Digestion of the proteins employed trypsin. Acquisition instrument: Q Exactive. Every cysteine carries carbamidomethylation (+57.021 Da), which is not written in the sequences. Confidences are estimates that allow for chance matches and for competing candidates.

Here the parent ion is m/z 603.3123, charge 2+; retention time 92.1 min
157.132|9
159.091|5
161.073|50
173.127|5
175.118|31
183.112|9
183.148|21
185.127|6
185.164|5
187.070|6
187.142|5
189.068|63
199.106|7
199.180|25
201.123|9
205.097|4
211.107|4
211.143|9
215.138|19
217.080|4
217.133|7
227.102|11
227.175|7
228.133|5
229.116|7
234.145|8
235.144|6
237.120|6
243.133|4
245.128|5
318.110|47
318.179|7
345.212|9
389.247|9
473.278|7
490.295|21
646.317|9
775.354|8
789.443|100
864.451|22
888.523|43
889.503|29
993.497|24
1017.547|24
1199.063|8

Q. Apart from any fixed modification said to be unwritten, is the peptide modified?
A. No, there is none to report.

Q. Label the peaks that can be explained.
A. 161.073 [a2]; 175.118 [y1]; 187.070 [internal-GE]; 187.142 [internal-LT-CO]; 189.068 [b2]; 201.123 [internal-EV-CO]; 211.107 [internal-EV-H2O]; 215.138 [internal-LT]; 229.116 [internal-EV]; 243.133 [internal-EL]; 318.110 [b3]; 389.247 [y3]; 490.295 [y4]; 789.443 [y7]; 1017.547 [y9]

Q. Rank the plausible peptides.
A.
  GMEVGELTTLR - 99%

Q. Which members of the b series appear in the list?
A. b2 and b3.

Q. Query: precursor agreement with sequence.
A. Referenced to the computed m/z of 603.3134, the error is -1.8 ppm.

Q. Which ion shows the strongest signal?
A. m/z 789.443: y7, the last 7 residues (GELTTLR), charge 1+.

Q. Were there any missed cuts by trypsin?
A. Zero missed sites.